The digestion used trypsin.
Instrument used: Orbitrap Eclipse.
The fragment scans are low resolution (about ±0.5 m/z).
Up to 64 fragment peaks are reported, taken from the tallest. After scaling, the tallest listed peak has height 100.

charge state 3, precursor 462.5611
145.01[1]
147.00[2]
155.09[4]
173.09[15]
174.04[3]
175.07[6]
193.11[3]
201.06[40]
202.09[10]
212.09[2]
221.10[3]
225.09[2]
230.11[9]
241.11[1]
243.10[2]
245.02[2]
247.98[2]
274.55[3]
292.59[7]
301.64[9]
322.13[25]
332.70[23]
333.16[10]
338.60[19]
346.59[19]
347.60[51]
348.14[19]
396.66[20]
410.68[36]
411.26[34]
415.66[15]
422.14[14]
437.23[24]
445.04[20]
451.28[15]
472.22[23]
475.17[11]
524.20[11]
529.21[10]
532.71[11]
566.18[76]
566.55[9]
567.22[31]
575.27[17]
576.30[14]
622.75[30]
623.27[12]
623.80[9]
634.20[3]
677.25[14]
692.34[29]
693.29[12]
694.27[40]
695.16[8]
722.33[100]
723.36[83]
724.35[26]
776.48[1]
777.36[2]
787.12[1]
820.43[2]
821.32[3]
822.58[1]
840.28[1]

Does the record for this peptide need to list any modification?
No, nothing to report.

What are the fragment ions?
566.18 = y4; 347.60 = y5²⁺; 694.27 = y5; 410.68 = b7²⁺; 692.34 = b6; 322.13 = y2; 437.23 = y3; 472.22 = b4; 346.59 = b6²⁺; 677.25 = y5-NH3; 693.29 = b6 M+1; 475.17 = b8²⁺; 532.71 = b9²⁺; 529.21 = b5; 230.11 = b2; 695.16 = y5 M+1; 175.07 = y1; 820.43 = b7

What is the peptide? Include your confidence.
TKELGYQEDFR (very strong, 99%)

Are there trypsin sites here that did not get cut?
Cleavage was missed after K2, for a total of 1.

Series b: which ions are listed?
b2, b4, b5, b6, b7, b8 and b9.

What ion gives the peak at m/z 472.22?
It is b4 at m/z 472.22: the first 4 residues (TKEL), charge 1+.